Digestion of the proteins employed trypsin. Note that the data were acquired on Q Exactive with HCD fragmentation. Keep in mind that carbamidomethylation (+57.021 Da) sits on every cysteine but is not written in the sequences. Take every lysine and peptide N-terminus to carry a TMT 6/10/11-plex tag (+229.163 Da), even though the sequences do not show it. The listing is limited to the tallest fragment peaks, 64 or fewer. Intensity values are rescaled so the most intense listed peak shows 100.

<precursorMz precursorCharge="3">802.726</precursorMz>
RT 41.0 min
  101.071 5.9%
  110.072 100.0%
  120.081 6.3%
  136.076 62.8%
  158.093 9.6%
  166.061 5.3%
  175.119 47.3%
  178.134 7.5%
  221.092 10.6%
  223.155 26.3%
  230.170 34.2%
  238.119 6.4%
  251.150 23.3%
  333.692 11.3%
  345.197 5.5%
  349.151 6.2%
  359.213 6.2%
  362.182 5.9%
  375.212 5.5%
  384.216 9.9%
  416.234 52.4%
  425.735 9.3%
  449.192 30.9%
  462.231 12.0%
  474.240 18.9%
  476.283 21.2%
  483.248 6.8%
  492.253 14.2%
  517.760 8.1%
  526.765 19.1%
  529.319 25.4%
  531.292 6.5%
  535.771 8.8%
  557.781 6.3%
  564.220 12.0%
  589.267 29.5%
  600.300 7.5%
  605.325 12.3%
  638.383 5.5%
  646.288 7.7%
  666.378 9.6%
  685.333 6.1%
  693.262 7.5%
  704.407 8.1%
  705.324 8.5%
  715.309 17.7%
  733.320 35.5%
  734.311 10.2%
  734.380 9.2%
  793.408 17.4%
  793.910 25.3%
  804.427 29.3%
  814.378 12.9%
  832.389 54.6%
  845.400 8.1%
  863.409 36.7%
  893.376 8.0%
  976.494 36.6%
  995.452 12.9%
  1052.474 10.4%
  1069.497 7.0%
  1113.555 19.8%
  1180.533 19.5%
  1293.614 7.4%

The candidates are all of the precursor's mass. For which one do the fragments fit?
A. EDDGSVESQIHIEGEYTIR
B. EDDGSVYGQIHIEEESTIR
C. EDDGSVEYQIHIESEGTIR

B, that is, EDDGSVYGQIHIEEESTIR. Count the b and y ions that match: 8 for A, 16 for B and 7 for C.

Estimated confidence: 99%
Marked peaks: 175.119 y(1)+; 476.283 y(4)+; 605.325 y(5)+; 863.409 y(7)+; 976.494 y(8)+; 1113.555 y(9)+; 359.213 b(1)+; 474.240 b(2)+; 589.267 b(3)+; 646.288 b(4)+; 733.320 b(5)+; 832.389 b(6)+; 995.452 b(7)+; 1052.474 b(8)+; 1180.533 b(9)+; 1293.614 b(10)+; 158.093 y(1)-NH3+; 845.400 y(7)-H2O+; 715.309 b(5)-H2O+; 814.378 b(6)-H2O+; 705.324 a(5)+; 221.092 internal-YG; 223.155 internal-IH-CO; 251.150 internal-IH; 349.151 internal-YGQ; 101.071 imm Q; 110.072 imm H; 136.076 imm Y; 230.170 whole tag